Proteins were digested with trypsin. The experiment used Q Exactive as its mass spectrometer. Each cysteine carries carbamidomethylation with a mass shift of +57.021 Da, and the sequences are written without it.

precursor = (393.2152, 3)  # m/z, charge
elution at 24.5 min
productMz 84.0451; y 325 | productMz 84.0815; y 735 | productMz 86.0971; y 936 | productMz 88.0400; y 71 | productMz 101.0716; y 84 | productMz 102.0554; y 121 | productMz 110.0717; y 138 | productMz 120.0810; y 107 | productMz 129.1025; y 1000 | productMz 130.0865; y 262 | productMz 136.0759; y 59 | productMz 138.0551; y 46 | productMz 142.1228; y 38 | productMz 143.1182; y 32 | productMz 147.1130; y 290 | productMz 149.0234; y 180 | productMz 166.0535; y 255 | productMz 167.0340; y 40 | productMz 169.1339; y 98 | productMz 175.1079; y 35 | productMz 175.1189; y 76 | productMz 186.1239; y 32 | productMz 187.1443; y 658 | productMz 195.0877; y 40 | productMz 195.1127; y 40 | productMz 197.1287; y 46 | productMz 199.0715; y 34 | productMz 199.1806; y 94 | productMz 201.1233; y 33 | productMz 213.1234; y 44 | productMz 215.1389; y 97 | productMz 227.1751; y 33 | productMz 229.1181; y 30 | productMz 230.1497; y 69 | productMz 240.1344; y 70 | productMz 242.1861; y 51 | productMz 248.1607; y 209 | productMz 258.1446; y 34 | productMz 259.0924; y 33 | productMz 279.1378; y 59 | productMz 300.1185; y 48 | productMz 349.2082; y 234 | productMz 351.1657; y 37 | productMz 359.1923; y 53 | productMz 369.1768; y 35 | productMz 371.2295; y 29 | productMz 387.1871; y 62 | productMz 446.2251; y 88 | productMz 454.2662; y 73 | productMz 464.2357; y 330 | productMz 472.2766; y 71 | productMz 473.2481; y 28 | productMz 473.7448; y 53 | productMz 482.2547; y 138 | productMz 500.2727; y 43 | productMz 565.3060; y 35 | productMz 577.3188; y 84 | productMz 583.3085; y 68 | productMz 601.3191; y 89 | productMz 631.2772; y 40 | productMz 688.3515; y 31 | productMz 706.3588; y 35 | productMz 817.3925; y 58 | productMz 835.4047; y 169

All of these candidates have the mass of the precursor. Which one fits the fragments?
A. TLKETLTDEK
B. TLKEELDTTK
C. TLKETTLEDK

Best fit: B

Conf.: very strong
Ion assignments:
| m/z | ion |
|---|---|
| 84.0451 | imm(E-H2O) |
| 84.0815 | imm(K-NH3) |
| 86.0971 | imm(L/I) |
| 88.0400 | imm(D) |
| 102.0554 | imm(E) |
| 129.1025 | y1-H2O |
| 130.0865 | y1-NH3 |
| 147.1130 | y1 |
| 175.1079 | y3++ |
| 187.1443 | a2 |
| 197.1287 | b2-H2O |
| 201.1233 | internal LD-CO |
| 215.1389 | b2 |
| 229.1181 | internal LD |
| 230.1497 | y2-H2O |
| 240.1344 | internal KE-H2O |
| 242.1861 | internal LK |
| 248.1607 | y2 |
| 258.1446 | internal KE |
| 259.0924 | internal EE |
| 279.1378 | y7+++ |
| 349.2082 | y3 |
| 369.1768 | internal KEE-H2O |
| 371.2295 | internal LKE |
| 387.1871 | internal KEE |
| 446.2251 | y4-H2O |
| 454.2662 | b4-H2O |
| 464.2357 | y4 |
| 472.2766 | b4 |
| 473.2481 | y8-H2O++ |
| 473.7448 | y8-NH3++ |
| 482.2547 | y8++ |
| 500.2727 | internal LKEE |
| 577.3188 | y5 |
| 583.3085 | b5-H2O |
| 601.3191 | b5 |
| 688.3515 | y6-H2O |
| 706.3588 | y6 |
| 817.3925 | y7-H2O |
| 835.4047 | y7 |